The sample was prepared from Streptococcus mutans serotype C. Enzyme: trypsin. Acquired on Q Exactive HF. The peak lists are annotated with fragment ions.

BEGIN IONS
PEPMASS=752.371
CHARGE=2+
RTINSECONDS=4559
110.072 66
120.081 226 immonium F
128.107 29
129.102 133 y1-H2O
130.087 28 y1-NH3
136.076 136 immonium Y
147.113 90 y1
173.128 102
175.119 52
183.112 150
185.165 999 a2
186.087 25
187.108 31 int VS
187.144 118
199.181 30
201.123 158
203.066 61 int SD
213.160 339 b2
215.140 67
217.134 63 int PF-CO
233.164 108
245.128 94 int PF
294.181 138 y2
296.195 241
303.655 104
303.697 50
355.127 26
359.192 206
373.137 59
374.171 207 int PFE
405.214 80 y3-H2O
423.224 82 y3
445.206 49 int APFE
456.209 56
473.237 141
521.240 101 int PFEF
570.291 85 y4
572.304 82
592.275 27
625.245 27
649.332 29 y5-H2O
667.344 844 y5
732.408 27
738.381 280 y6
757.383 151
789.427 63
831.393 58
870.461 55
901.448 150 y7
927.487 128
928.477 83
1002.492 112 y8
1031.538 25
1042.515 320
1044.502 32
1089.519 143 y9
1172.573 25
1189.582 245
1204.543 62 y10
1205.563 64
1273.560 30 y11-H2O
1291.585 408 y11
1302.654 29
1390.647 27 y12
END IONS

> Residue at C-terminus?
K (lysine).

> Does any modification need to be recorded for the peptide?
Modifications to report: none.

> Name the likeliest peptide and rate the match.
IVSDSTYAPFEFK 0.99

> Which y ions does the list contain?
y1, y2, y3, y4, y5, y6, y7, y8, y9, y10, y11 and y12.